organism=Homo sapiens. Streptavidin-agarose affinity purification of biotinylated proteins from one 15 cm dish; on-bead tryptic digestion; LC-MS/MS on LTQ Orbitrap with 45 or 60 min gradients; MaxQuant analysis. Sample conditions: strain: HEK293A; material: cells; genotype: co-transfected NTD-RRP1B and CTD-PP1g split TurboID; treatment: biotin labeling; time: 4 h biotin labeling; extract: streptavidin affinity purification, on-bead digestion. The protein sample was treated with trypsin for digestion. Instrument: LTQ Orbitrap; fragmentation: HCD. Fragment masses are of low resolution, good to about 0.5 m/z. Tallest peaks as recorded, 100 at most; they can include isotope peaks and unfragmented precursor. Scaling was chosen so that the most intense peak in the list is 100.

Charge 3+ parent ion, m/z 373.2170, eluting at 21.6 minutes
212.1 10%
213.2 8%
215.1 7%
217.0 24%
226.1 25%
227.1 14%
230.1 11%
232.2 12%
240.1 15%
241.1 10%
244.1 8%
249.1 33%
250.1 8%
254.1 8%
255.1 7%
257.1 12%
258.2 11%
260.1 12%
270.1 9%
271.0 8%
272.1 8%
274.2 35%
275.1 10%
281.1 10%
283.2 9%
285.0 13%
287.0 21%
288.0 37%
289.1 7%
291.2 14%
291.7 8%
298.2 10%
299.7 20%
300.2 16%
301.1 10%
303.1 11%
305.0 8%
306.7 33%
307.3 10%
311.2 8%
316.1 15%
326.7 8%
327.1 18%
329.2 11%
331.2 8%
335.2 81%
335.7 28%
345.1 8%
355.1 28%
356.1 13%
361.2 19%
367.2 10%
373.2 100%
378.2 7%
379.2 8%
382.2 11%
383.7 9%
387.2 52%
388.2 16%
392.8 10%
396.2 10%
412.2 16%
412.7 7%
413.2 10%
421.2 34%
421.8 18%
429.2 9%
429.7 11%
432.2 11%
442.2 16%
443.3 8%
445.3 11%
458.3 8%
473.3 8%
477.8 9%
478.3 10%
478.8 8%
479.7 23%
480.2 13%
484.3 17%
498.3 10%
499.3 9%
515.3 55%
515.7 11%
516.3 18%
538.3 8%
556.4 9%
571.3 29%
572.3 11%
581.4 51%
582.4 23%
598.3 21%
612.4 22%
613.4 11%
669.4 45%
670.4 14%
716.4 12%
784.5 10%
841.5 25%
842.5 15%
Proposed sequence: YLGDGPKLVR
Assignment confidence: almost certain
Could also be: none in contention
Formula: C51H84N14O14
Calculated monoisotopic mass: 1116.6291 Da
Error: +0.0 ppm
Cleavages seen: 8 of 9
Protein match: 26S proteasome regulatory subunit 4 (PSMC1, P62191)
Position in protein: 259-268
Taxon: Homo sapiens
Neutral mass: 1116.629 Da
Residues the ladder does not order: V9-R10
Annotation:
| m/z | ion |
|---|---|
| 335.2 | y(6)^2 |
| 515.3 | y(4) |
| 387.2 | y(3) |
| 669.4 | y(6) |
| 274.2 | y(2) |
| 421.2 | y(8)^2 |
| 306.7 | y(5)^2 |
| 249.1 | a(2) |
| 841.5 | y(8) |
| 612.4 | y(5) |
| 388.2 | y(3) iso1 |
| 842.5 | y(8) iso1 |
| 670.4 | y(6) iso1 |
| 613.4 | y(5) iso1 |
| 784.5 | y(7) |
| 392.8 | y(7)^2 |
| 498.3 | y(4)-17 |
| 477.8 | y(9)^2 |